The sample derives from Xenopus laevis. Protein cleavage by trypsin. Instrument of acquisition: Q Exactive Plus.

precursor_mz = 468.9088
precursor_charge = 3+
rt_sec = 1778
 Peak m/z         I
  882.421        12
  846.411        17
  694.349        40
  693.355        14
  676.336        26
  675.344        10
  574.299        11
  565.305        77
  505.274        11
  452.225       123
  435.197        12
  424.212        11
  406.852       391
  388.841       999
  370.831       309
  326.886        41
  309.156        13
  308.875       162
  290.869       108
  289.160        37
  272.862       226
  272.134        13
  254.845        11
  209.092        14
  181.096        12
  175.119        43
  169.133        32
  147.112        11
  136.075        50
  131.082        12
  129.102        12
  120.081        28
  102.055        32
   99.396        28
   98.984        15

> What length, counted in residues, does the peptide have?
12 residues in total.

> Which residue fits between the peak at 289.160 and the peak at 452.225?
The peaks are 163.065 apart, matching tyrosine (Y) with residue mass 163.063.

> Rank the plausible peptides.
1. QPTPVSTELYNR	confident

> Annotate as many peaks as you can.
m/z 102.06: Imm-E
m/z 136.08: Imm-Y
m/z 175.12: y1
m/z 209.09: b2-NH3
m/z 272.13: y2-NH3
m/z 289.16: y2
m/z 309.16: b3-H2O
m/z 424.21: b4
m/z 435.20: y3-NH3
m/z 452.23: y3
m/z 505.27: b5-H2O
m/z 565.31: y4
m/z 676.34: y5-H2O
m/z 693.36: b7-H2O
m/z 694.35: y5
m/z 882.42: y7

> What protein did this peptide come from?
NudC domain-containing protein 1 (nudcd1, Q7T0S2), residues 525 to 536; it is shared, with other genes numbering 1.

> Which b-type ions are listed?
b4.